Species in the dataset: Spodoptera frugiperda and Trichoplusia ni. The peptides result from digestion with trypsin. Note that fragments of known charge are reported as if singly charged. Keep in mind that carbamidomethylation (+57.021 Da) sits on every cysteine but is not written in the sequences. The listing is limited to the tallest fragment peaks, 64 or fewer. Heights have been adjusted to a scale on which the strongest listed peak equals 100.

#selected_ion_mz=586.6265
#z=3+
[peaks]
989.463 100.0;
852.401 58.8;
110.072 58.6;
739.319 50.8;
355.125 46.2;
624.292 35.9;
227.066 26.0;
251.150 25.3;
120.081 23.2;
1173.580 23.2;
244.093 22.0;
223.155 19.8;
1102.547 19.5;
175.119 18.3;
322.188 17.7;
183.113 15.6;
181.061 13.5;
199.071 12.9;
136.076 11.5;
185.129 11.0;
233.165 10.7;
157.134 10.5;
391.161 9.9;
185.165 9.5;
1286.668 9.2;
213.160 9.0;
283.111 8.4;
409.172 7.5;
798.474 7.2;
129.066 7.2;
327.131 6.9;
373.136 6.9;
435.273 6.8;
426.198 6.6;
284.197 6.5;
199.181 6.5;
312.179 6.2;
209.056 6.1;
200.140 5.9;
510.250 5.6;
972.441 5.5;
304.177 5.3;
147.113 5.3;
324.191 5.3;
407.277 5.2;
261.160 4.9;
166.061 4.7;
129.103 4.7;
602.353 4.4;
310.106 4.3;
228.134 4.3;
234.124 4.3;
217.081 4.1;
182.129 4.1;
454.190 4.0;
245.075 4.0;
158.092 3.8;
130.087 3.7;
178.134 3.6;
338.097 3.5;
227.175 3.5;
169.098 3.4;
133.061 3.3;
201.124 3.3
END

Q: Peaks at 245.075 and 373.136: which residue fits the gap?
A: The difference is 128.061, which corresponds to glutamine (Q), residue mass 128.059.

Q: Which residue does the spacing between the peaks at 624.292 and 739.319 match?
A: A difference of 115.027 is observed; it matches aspartate (D), residue mass 115.027.

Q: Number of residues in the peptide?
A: Number of residues: 15.

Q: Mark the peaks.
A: 175.119 is y1, 510.250 is y4, 624.292 is y5, 739.319 is y6, 852.401 is y7, 989.463 is y8, 1102.547 is y9, 1173.580 is y10, 1286.668 is y11, 245.075 is b2, 373.136 is b3, 158.092 is y1-NH3, 972.441 is y8-NH3, 227.066 is b2-H2O, 355.125 is b3-H2O, 454.190 is b4-H2O, 217.081 is a2, 157.134 is internal IA-CO, 185.129 is internal IA, 185.165 is internal VI-CO, 200.140 is internal QV-CO, 213.160 is internal VI, 223.155 is internal LH-CO, 228.134 is internal QV, 244.093 is internal DQ, 251.150 is internal LH, 284.197 is internal VIA, 322.188 is internal ALH, 435.273 is internal IALH, 110.072 is immonium H, 120.081 is immonium F

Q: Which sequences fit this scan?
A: EDQVIALHIDNGFMR
ID confidence: 98%
Could also be: nothing close

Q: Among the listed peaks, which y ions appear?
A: y1, y4, y5, y6, y7, y8, y9, y10 and y11.

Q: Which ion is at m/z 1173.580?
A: It is y10 at m/z 1173.580: the last 10 residues (ALHIDNGFMR), charge 1+.